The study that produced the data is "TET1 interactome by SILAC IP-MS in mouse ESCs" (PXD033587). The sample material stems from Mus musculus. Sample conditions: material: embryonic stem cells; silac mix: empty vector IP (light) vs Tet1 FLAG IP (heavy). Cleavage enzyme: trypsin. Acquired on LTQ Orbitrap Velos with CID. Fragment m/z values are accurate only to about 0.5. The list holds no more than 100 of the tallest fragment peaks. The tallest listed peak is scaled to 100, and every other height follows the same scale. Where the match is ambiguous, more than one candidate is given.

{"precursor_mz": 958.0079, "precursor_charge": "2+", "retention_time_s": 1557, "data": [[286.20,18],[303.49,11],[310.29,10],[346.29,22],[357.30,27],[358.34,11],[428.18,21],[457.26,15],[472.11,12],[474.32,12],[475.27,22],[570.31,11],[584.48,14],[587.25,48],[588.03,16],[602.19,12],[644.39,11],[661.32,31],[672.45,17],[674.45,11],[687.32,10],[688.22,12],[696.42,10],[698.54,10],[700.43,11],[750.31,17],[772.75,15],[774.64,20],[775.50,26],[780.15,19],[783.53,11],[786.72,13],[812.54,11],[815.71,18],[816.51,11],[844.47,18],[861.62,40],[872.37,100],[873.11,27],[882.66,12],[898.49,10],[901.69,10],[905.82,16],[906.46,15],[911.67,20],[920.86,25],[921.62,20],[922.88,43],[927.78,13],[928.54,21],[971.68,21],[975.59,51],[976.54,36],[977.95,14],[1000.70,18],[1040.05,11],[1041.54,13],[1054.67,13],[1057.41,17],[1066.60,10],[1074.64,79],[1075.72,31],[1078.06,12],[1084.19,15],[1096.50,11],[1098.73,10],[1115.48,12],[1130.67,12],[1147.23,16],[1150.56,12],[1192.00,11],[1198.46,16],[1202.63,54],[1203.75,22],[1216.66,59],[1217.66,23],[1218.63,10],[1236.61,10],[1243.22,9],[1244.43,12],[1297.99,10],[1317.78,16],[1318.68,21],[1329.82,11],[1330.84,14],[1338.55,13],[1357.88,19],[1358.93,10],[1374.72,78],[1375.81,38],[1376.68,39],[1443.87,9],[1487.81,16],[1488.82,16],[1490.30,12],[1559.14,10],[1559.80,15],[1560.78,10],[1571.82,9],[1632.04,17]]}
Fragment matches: 475.27 = y4; 661.32 = y6; 861.62 = y8; 975.59 = y9; 1074.64 = y10; 1202.63 = y11; 1317.78 = y12; 1374.72 = y13; 1487.81 = y14; 780.15 = y15++; 815.71 = y16++; 872.37 = y17++; 286.20 = b2; 428.18 = b4; 1054.67 = b10; 457.26 = y4-H2O; 844.47 = y8-NH3; 1236.61 = b12-H2O; 570.31 = a6; 357.30 = b3 or y3-NH3; 976.54 = y9 isotope; 1075.72 = y10 isotope; 1203.75 = y11 isotope; 1375.81 = y13 isotope; 1488.82 = y14 isotope
First choice: (cam)-DLAALGDKVNSLGETAQR
Match confidence: 0.75
Also possible: D(cam)LAALGDKVNSLGETAQR [0.15]
From protein: Spectrin alpha chain, non-erythrocytic 1 (Sptan1, P16546) | Protein positions: 1281-1298 | Taxon: Mus musculus